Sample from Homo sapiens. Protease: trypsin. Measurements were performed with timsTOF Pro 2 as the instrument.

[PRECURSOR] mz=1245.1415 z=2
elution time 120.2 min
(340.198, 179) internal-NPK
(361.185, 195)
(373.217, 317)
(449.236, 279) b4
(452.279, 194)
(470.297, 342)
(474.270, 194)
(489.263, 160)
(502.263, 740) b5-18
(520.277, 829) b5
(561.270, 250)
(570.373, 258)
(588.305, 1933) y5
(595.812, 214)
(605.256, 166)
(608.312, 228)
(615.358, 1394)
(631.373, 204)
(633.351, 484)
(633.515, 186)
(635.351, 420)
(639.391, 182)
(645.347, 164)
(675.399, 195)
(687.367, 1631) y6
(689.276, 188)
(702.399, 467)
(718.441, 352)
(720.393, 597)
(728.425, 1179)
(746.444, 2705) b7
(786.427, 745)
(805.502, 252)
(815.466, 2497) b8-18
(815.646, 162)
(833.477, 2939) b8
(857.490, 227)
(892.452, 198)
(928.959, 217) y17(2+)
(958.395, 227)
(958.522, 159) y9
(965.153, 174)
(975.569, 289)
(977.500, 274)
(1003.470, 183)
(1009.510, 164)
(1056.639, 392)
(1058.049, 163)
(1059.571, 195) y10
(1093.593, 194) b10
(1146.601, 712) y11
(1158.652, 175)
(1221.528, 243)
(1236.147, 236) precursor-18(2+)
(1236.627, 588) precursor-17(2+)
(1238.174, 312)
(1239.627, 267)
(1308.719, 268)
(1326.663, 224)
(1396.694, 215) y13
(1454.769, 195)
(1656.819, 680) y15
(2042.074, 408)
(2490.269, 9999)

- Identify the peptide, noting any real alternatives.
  {"YTIAALLSPYSYSTTAVVTNPKE": 0.99}

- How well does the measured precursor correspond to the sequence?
  Since the calculated m/z is 1245.1441, the error works out to -2.1 ppm.